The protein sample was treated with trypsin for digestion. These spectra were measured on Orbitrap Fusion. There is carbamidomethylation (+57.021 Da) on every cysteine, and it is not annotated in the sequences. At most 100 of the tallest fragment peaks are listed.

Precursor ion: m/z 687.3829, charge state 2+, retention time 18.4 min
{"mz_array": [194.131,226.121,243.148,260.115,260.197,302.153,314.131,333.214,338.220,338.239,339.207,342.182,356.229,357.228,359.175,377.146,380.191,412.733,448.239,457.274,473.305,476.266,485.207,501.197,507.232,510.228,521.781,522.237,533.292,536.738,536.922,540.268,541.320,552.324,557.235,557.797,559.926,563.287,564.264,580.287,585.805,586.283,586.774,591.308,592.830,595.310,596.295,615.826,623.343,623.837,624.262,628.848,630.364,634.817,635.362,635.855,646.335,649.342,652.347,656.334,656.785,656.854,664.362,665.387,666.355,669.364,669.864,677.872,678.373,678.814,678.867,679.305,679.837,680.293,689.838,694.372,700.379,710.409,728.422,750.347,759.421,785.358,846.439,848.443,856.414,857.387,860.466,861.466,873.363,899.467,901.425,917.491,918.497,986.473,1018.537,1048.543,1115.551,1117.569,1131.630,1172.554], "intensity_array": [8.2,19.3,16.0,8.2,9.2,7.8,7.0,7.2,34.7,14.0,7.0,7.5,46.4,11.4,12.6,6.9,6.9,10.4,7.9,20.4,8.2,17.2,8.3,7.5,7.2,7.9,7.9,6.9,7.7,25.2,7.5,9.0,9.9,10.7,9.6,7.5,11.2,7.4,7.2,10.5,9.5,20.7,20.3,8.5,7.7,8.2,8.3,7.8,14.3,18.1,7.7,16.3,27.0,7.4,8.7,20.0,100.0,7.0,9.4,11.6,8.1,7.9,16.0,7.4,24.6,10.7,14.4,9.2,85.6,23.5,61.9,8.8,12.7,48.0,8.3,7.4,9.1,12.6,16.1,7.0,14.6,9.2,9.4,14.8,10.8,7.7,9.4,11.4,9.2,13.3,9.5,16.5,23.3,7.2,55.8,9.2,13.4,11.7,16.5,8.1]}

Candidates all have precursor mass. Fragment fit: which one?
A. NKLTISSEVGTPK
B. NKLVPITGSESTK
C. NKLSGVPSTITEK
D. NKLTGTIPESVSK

Result: D, NKLTGTIPESVSK. Matched b and y fragment ions: 7 for A, 6 for B, 6 for C and 12 for D.

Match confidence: high, 99%
Matched peaks:
333.214	y3
646.335	y6
759.421	y7
860.466	y8
917.491	y9
1018.537	y10
1131.630	y11
630.364	y12++
243.148	b2
356.229	b3
457.274	b4
728.422	b7
899.467	y9-H2O
557.797	y11-NH3++
226.121	b2-NH3
338.220	b3-H2O
339.207	b3-NH3
710.409	b7-H2O
678.373	p-H2O++
678.867	p-NH3++
314.131	internal PES